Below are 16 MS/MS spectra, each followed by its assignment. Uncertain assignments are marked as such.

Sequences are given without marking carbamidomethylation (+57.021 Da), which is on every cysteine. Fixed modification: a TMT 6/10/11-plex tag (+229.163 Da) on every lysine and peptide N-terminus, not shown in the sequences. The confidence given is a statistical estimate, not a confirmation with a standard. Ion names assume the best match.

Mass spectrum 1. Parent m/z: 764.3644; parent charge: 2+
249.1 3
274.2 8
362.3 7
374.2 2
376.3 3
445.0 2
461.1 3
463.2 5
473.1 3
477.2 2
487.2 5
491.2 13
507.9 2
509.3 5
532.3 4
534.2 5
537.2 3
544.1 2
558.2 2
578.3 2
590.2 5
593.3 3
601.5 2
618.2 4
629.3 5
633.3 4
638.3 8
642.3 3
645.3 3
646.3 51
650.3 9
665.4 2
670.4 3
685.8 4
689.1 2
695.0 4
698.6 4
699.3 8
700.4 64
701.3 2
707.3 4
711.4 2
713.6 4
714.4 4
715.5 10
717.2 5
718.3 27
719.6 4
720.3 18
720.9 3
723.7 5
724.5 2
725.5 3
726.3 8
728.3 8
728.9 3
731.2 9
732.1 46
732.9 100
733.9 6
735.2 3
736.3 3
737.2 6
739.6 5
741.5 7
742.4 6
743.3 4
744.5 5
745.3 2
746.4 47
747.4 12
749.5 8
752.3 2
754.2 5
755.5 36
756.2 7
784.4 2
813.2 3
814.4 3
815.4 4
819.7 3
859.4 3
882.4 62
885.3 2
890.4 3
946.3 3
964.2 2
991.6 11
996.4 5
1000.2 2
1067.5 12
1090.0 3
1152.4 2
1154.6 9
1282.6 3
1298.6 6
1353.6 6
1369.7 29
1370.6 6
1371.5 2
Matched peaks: y5 (532.3) | y6 +N (646.3) | y8 +ED (890.4) | y9 +T (991.6) | b3 +GSY (537.2) | b4 +T (638.3) | b6 +ED (882.4) | b7 +N (996.4) | b8 +A (1067.5) | b10 +SQ (1282.6) | b11 +A (1353.6) | y6-NH3 (629.3) | b5-H2O (749.5) | a3 (509.3) | y10 or b9 (1154.6) | precursor-H2O 2+ (755.5)
Top candidate: GSYTEDNASQAR
Probability: 99%
PTMs: only the fixed ones

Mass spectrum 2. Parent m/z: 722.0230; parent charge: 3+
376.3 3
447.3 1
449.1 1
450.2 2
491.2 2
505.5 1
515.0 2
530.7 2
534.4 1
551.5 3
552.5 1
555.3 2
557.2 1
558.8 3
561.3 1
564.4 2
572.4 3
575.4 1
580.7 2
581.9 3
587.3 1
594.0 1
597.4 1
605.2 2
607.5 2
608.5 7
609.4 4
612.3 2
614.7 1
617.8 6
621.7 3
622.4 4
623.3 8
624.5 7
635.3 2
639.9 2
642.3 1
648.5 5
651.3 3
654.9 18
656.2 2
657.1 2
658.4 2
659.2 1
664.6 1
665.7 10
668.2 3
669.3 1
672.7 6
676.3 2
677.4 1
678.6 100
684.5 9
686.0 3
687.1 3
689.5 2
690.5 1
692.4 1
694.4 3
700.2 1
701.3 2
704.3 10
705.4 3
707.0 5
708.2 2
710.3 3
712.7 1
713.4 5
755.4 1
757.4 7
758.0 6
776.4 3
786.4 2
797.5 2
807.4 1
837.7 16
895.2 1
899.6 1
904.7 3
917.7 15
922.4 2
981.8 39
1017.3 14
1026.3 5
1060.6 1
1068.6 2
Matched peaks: y5 (651.3) | b5 (786.4) | b8 2+ +LED (572.4) | b11 2+ +VDR (757.4) | b12 2+ +C (837.7) | b14 2+ +CQ (981.8) | b15 2+ +A (1017.3) | y15 2+ or b13 2+ (917.7)
Top candidate: TLDQVLEDVDRCCQAL
Probability: 99%
PTMs: only the fixed ones

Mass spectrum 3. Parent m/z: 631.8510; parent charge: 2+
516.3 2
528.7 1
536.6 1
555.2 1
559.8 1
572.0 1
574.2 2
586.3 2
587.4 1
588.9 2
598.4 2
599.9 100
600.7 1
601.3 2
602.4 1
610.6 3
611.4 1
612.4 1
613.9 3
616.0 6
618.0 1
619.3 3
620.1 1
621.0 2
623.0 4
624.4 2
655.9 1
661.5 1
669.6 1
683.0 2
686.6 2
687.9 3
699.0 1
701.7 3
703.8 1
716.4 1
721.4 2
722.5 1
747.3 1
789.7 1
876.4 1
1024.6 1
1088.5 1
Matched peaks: y4 (516.3) | precursor-H2O 2+ (623.0)
Top candidate: M(ox)GLAEELVR
Probability: 75%
Other candidates: another sequence or form (25%)

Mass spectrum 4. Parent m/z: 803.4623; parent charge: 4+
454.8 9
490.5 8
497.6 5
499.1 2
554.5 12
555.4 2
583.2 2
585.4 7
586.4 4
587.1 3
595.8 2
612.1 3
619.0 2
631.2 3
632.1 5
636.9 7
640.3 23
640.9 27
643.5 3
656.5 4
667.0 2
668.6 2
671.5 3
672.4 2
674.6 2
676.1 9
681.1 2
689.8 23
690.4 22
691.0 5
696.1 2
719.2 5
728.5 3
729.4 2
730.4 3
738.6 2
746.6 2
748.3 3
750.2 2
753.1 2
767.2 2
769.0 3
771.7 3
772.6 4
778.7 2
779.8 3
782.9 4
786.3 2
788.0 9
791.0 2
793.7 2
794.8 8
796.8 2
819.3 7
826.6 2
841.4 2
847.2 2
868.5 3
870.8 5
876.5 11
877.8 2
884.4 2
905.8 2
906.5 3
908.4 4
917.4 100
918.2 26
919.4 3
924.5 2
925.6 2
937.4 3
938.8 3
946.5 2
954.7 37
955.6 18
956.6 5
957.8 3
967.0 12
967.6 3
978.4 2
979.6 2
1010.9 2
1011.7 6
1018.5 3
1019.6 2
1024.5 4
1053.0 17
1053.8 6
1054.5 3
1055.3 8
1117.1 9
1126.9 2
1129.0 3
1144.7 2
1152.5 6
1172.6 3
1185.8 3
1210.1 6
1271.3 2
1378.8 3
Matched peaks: y12 2+ (917.4) | y13 2+ +V (967.0) | y15 2+ +GD (1053.0) | y16 2+ +Q (1117.1) | y20 3+ (876.5) | b3 +ILE (585.4) | b4 +A (656.5) | b6 2+ +HD (454.8) | b7 +A (979.6) | b7 2+ (490.5) | b8 2+ +Q (554.5) | b10 2+ +GD (640.3) | b11 +V (1378.8) | b11 2+ (689.8) | b13 2+ +PV (788.0)
Top candidate: ILEAHDAQGDVPVTVTVQDFLKK
Probability: 99%
PTMs: only the fixed ones

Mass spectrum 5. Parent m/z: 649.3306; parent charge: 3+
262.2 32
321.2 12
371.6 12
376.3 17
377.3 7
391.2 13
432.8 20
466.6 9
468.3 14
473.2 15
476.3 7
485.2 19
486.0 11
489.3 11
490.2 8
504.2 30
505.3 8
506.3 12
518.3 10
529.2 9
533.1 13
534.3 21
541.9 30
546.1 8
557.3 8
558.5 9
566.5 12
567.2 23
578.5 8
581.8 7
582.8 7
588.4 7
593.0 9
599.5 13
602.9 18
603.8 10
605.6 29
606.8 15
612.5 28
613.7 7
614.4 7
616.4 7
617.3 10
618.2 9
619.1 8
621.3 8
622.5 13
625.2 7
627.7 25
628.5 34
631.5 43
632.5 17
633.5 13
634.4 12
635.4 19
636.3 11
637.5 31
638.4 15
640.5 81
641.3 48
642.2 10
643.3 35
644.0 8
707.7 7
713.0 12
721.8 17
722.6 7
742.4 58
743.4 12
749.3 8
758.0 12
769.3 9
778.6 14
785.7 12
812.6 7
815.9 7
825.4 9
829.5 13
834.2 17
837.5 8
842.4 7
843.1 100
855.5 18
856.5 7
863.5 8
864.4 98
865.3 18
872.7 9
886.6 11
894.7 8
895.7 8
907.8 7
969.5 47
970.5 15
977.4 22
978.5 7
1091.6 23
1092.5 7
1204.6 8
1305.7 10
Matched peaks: y5 2+ (321.2) | y6 +T (742.4) | y8 +QV (969.5) | y8 2+ (485.2) | y9 2+ +I (541.9) | b5 (864.4) | b6 +I (977.4) | b8 +QV (1204.6) | b8 2+ (602.9) | b9 +T (1305.7) | b12 2+ +SHQ (829.5) | b13 2+ +N (886.6) | y8-H2O 2+ (476.3) | y10-H2O 2+ (614.4) | precursor-H2O 3+ (643.3) | y6 iso1 (743.4) | b5 iso1 (865.3) | y8 iso1 (970.5) | b6 iso1 (978.5)
Top candidate: Q(deam)MNPYIQVTSHQNR
Probability: 60%
Other candidates: QMN(deam)PYIQVTSHQNR (25%); another sequence or form (15%)

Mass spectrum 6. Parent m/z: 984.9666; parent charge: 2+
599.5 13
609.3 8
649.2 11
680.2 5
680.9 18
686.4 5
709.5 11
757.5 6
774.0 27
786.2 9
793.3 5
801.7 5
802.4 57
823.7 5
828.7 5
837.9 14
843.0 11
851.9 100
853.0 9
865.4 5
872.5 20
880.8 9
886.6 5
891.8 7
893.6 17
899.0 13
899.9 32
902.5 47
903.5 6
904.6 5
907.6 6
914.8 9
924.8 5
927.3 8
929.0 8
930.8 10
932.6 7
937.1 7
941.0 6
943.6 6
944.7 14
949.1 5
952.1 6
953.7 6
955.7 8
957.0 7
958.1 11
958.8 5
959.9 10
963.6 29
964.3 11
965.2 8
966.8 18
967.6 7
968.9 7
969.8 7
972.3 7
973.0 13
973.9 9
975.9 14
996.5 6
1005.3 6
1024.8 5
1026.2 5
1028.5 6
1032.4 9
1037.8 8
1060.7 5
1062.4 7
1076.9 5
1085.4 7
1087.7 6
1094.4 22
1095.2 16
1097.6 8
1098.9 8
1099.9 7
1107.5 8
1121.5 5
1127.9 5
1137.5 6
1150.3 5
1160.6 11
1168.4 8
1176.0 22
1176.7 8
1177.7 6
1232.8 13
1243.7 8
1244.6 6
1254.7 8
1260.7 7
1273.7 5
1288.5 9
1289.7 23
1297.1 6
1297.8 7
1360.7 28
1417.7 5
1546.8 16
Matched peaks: y6 (609.3) | y10 (1097.6) | b3 +QLQ (599.5) | b4 +S (686.4) | b5 +W (872.5) | b6 +C (1032.4) | b7 +Q (1160.6) | b8 +E (1289.7) | b9 +A (1360.7) | b10 +G (1417.7) | b11 +E (1546.8) | precursor-H2O 2+ (975.9)
Top candidate: QLQSWCQEAGEGVTF
Probability: 90%
PTMs: only the fixed ones

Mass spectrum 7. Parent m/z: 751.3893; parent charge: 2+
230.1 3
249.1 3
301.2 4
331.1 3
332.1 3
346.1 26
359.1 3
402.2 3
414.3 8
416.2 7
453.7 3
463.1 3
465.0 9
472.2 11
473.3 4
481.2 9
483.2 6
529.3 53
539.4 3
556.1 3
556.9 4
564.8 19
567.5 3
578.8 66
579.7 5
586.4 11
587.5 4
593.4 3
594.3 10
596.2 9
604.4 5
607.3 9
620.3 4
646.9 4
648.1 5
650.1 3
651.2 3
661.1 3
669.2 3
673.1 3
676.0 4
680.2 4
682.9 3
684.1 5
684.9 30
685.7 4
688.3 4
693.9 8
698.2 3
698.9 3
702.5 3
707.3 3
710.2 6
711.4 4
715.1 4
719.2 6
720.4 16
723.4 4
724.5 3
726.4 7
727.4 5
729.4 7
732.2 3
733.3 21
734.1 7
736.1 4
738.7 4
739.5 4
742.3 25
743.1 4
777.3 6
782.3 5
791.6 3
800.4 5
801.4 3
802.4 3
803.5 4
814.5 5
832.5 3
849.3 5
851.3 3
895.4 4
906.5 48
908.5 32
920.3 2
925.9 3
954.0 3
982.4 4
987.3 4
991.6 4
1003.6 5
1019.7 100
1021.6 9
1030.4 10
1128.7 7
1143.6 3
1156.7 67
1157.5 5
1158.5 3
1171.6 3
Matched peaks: y2 +DD (249.1) | y3 +P (346.1) | y4 +H (483.2) | y5 +L (596.2) | y7 +GE (782.3) | y8 +I (895.4) | y10 +YI (1171.6) | y10 2+ (586.4) | b1 +T (331.1) | b3 +YI (607.3) | b4 +I (720.4) | b6 +GE (906.5) | b7 +L (1019.7) | b8 +H (1156.7) | b8 2+ (578.8) | b10 2+ +PD (684.9) | y6-H2O (707.3) | precursor-H2O 2+ (742.3) | b8 iso1 (1157.5)
Top candidate: TYIIGELHPDD
Probability: 99%
PTMs: only the fixed ones

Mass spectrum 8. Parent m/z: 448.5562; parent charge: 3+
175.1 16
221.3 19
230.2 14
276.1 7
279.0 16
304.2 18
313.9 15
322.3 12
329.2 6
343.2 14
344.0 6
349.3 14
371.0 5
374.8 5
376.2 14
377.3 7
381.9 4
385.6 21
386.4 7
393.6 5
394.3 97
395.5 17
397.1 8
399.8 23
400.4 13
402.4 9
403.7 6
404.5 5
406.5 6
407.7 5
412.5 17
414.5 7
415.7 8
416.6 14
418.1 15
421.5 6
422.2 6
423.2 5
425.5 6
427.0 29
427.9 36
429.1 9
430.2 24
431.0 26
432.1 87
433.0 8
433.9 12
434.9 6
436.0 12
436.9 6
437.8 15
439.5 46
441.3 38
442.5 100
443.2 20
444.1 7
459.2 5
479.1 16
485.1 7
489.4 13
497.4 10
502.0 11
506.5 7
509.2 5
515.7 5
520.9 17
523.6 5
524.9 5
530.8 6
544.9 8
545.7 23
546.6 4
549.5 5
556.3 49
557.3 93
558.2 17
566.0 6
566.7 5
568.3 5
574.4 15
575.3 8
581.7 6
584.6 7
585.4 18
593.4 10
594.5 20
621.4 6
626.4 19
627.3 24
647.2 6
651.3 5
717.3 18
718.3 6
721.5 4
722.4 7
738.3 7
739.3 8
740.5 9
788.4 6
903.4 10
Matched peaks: y1 +R (175.1) | y2 +E (304.2) | y3 +H (441.3) | y3 2+ (221.3) | y4 +D (556.3) | y5 +A (627.3) | y6 2+ +C (394.3) | b3 +LVD (557.3) | b4 +C (717.3) | b5 +A (788.4) | b6 +D (903.4) | b7 2+ +H (520.9) | b8 2+ +E (585.4) | b3 iso1 (558.2) | b4 iso1 (718.3)
Top candidate: LVDCADHER
Probability: 99%
PTMs: only the fixed ones

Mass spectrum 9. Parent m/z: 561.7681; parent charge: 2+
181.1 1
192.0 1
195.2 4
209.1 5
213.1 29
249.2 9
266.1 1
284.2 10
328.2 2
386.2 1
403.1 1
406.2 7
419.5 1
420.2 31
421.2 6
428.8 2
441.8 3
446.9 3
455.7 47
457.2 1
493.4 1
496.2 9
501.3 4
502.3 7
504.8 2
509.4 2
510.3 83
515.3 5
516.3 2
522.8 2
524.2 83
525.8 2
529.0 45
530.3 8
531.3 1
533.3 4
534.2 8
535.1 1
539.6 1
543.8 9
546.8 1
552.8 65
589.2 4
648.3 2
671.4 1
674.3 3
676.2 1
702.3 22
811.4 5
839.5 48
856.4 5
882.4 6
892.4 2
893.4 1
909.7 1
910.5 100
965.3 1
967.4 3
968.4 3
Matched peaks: y2 +HG (213.1) | y3 +A (284.2) | y6 +PAH (589.2) | b3 +GCS (534.2) | b5 +PA (702.3) | b6 +H (839.5) | b6 2+ (420.2) | b7 +A (910.5) | b7 2+ (455.7) | b8 2+ +H (524.2) | y2-H2O (195.2) | a5 (674.3) | a6 (811.4) | a7 (882.4) | precursor-H2O 2+ (552.8) | b3 iso1 (535.1)
Top candidate: GCSPAHAHG
Probability: 99%
PTMs: only the fixed ones

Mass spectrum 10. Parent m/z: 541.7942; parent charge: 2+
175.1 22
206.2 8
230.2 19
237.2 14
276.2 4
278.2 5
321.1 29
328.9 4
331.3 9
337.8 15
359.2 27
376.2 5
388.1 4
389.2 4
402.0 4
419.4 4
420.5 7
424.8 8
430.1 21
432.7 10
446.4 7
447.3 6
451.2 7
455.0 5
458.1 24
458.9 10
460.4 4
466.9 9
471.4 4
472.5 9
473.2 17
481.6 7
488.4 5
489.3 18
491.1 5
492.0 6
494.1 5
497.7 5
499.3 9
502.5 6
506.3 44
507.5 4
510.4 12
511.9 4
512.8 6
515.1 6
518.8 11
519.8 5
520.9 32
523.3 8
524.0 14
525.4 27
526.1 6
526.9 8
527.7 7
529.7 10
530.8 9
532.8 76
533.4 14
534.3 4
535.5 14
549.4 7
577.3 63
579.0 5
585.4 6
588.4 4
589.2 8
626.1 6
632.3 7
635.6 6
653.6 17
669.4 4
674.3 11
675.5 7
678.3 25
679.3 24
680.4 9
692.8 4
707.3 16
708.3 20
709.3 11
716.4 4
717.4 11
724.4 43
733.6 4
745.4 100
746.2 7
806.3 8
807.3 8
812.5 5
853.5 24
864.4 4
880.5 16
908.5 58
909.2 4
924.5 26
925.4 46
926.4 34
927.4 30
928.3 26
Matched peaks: y1 +R (175.1) | y4 +PAY (506.3) | y6 +AF (724.4) | b1 +E (359.2) | b2 +A (430.1) | b3 +F (577.3) | b4 +P (674.3) | b5 +A (745.4) | b6 +Y (908.5) | y2-NH3 (321.1) | y4-NH3 (489.3) | a1 (331.3) | a3 (549.4) | a6 (880.5) | precursor-H2O 2+ (532.8) | y4 iso1 (507.5)
Top candidate: EAFPAYR
Probability: 98%
PTMs: only the fixed ones

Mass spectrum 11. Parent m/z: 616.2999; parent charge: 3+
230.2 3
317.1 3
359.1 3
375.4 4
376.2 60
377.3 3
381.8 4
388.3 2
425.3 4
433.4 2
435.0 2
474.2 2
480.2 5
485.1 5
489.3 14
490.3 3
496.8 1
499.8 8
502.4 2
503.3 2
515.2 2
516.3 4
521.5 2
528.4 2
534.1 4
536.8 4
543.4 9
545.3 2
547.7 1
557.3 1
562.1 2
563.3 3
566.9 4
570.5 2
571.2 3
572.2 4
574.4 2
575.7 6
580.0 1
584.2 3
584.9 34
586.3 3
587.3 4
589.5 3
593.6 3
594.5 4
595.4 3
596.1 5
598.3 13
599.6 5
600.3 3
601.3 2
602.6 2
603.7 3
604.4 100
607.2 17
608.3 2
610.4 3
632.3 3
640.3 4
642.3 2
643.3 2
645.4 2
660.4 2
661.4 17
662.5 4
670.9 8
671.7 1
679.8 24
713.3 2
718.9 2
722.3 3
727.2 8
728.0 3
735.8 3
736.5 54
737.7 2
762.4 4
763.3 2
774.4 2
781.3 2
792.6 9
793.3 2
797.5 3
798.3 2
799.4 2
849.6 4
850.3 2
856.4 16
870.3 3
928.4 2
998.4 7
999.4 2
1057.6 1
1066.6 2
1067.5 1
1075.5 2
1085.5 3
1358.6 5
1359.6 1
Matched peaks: y1 +K (376.2) | y2 +I (489.3) | y3 +D (604.4) | y4 +G (661.4) | y5 +T (762.4) | y5 2+ (381.8) | y6 +S (849.6) | y6 2+ (425.3) | b1 +S (317.1) | b2 +Y (480.2) | b3 +C (640.3) | b5 +N(deam)D (870.3) | b6 +Q (998.4) | b6 2+ (499.8) | b7 +S (1085.5) | b7 2+ (543.4) | b10 +TGD (1358.6) | b10 2+ (679.8) | b11 2+ +I (736.5) | y3-NH3 (587.3) | b8-H2O 2+ (584.9) | b11-H2O 2+ or a4 (727.2) | y1 iso1 (377.3) | y2 iso1 (490.3) | y4 iso1 (662.5) | y5 iso1 (763.3) | b6 iso1 (999.4) | b10 iso1 (1359.6)
Top candidate: SYCN(deam)DQSTGDIK
Probability: 80%
Other candidates: SYCNDQ(deam)STGDIK (15%)

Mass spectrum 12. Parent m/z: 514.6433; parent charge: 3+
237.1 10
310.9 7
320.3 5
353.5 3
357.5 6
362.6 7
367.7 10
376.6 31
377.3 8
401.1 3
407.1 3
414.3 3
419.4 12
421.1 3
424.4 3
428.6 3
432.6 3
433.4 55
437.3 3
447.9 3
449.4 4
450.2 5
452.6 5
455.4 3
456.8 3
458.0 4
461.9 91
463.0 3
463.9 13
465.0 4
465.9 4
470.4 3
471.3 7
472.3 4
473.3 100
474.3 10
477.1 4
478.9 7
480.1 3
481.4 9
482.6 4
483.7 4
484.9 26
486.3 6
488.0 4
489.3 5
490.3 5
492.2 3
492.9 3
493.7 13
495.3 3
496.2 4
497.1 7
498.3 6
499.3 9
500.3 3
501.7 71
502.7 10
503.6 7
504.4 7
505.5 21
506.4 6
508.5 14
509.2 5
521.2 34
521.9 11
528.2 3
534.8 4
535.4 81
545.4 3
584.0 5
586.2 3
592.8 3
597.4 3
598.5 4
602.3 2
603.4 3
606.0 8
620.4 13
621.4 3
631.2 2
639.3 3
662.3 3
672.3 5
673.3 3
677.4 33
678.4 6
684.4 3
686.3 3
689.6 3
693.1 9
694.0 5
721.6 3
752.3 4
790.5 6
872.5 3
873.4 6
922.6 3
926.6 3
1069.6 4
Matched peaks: y2 +PK (473.3) | y2 2+ (237.1) | y3 +F (620.4) | y4 +G (677.4) | y5 +L (790.5) | b2 +QH (495.3) | b4 +GS (639.3) | b5 +I (752.3) | b6 2+ +L (433.4) | b7 +G (922.6) | b7 2+ (461.9) | b8 +F (1069.6) | b8 2+ (535.4) | b5-H2O 2+ (367.7) | b5 2+ or y1 (376.6) | y2 iso1 (474.3) | y4 iso1 (678.4)
Top candidate: QHGSILGFPK
Probability: 99%
PTMs: only the fixed ones

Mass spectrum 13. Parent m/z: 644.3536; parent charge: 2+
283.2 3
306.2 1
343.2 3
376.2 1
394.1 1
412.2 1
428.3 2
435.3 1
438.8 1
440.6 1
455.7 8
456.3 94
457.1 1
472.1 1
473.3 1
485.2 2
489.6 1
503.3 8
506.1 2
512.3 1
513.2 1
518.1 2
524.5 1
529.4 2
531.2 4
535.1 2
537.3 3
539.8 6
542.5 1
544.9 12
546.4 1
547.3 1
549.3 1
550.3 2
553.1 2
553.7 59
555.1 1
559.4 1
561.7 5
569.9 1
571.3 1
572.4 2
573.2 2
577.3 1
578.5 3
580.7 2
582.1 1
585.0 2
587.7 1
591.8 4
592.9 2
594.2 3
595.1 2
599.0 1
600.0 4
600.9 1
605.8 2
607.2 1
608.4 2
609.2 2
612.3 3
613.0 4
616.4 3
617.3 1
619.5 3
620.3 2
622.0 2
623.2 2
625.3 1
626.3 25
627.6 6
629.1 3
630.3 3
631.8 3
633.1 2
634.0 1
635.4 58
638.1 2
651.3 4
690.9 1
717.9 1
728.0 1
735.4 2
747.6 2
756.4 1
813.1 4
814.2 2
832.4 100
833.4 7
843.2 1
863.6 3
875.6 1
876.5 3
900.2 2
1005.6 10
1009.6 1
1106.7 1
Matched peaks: y2 +TY (283.2) | y7 (832.4) | b1 +L (343.2) | b2 +I (456.3) | b6 (876.5) | b7 +E (1005.6) | precursor-H2O 2+ (635.4) | b2 iso1 (457.1) | y7 iso1 (833.4)
Top candidate: LIPPPEETY
Probability: 99%
PTMs: only the fixed ones

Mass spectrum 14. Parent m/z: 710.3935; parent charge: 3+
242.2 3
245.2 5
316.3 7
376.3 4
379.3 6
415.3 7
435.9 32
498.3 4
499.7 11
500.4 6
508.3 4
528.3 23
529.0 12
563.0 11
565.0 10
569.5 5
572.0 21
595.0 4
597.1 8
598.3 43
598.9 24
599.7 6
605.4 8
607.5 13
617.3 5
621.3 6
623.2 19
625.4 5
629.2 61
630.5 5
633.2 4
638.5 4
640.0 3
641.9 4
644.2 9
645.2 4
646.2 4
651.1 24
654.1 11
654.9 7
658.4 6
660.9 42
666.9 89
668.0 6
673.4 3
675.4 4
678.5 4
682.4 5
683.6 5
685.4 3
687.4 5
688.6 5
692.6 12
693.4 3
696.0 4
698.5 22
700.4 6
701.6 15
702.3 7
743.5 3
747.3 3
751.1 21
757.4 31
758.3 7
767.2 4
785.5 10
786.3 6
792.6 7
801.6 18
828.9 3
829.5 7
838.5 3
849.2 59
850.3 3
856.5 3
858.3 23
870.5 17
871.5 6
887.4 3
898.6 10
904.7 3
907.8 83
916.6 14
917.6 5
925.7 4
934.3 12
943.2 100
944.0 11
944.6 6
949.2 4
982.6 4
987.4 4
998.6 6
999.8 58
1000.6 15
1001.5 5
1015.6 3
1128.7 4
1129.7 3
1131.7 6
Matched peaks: y2 +LL (245.2) | y3 +A (316.3) | y4 +V (415.3) | y5 +L (528.3) | y6 +T (629.2) | y7 +A (700.4) | y8 +E (829.5) | y9 +S (916.6) | y12 +GSA (1131.7) | b6 (658.4) | b7 +V (757.4) | b8 +I (870.5) | b8 2+ (435.9) | b9 +Q (998.6) | b9 2+ (499.7) | b11 2+ +GS (572.0) | b12 2+ +A (607.5) | b13 2+ +S (651.1) | b15 2+ +EA (751.1) | b16 2+ +T (801.6) | b17 2+ +L (858.3) | b18 2+ +V (907.8) | b19 2+ +A (943.2) | b20 2+ +L (999.8) | y7-H2O (682.4) | b11-H2O 2+ (563.0) | b12-H2O 2+ (598.3) | b17-H2O 2+ (849.2) | b7 iso1 (758.3) | b8 iso1 (871.5) | y9 iso1 (917.6)
Top candidate: AGEGGGVIQGSASEATLVALL
Probability: 90%
PTMs: only the fixed ones

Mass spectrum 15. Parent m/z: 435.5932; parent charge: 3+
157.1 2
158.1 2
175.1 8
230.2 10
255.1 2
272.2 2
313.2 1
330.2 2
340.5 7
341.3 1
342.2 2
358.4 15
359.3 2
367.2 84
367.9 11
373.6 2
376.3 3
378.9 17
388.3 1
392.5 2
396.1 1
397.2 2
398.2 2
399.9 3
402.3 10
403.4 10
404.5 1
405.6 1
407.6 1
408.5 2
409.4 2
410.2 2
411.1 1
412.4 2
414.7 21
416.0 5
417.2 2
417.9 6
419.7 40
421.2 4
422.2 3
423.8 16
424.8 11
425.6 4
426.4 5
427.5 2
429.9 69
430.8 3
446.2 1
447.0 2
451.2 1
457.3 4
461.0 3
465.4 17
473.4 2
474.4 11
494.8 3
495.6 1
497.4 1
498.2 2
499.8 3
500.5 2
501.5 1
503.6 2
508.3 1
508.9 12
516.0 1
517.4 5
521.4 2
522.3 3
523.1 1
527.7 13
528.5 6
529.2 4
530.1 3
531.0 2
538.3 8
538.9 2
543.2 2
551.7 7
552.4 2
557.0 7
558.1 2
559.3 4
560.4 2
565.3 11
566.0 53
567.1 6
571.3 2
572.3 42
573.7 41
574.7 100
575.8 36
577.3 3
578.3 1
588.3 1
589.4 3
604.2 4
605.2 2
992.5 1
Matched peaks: y1 +R (175.1) | y3 +SN (376.3) | y4 2+ +K (367.2) | y6 2+ +VD (474.4) | b2 +QV (457.3) | b3 +D (572.3) | b5 2+ +KS (508.9) | b6 2+ +N (566.0) | b1 or y4-H2O 2+ (358.4) | b4 2+ or y6-H2O 2+ (465.4) | precursor-H2O 3+ (429.9)
Top candidate: QVDKSNR
Probability: 99%
PTMs: only the fixed ones

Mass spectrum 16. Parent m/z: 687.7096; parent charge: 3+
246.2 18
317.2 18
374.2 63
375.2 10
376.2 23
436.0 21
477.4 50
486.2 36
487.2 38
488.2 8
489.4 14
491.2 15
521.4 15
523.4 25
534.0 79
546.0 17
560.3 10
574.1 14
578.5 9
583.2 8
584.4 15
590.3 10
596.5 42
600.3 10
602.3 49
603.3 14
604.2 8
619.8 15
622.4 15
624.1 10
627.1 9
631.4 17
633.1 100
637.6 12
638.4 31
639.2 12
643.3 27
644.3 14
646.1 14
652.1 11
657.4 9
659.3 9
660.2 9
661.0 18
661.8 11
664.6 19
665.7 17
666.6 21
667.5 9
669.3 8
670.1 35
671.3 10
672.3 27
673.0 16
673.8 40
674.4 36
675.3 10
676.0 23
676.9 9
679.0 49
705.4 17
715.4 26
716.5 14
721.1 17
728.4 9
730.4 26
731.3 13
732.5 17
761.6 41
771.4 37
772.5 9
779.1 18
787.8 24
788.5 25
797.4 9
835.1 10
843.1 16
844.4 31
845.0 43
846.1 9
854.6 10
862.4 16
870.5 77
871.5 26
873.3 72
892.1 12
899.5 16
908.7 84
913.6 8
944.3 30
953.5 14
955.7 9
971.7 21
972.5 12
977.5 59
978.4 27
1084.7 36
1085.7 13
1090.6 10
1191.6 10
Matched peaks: y2 +AR (246.2) | y3 +A (317.2) | y4 +G (374.2) | y5 +L (487.2) | y6 +D (602.3) | y7 +L (715.4) | y8 +M(ox) (862.4) | y9 +D (977.5) | y9 2+ (489.4) | y10 +L (1090.6) | y10 2+ (546.0) | y11 +T (1191.6) | y11 2+ (596.5) | y12 2+ +V (646.1) | b4 (672.3) | b5 +V (771.4) | b6 +V (870.5) | b7 +T (971.7) | b8 +L (1084.7) | b9 2+ +D (600.3) | b10 2+ +M(ox) (673.8) | b11 2+ +L (730.4) | b13 2+ +DL (844.4) | b14 2+ +G (873.3) | b15 2+ +A (908.7) | b7-H2O (953.5) | b8-H2O 2+ (534.0) | y4 iso1 (375.2) | y5 iso1 (488.2) | y6 iso1 (603.3) | y7 iso1 (716.5) | b5 iso1 (772.5) | b6 iso1 (871.5) | b7 iso1 (972.5) | y9 iso1 (978.4) | b8 iso1 (1085.7)
Top candidate: LAEEVVTLDM(ox)LDLGAAR
Probability: 99%
PTMs: oxidation on M10

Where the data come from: The origin of the sample is Rattus norvegicus. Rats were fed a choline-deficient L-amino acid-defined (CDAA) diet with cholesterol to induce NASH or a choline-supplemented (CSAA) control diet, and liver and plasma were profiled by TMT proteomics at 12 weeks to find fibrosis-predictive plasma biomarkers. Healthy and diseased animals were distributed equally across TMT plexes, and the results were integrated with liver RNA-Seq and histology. Sample details: strain: Han Wistar (RjHan:WI); time: 12 weeks on diet; diet: CDAA and CSAA animals mixed in one TMT plex. The enzyme used for digestion was trypsin. Spectra were recorded on Orbitrap Fusion Lumos using CID fragmentation. Fragment masses are of low resolution, good to about 0.5 m/z.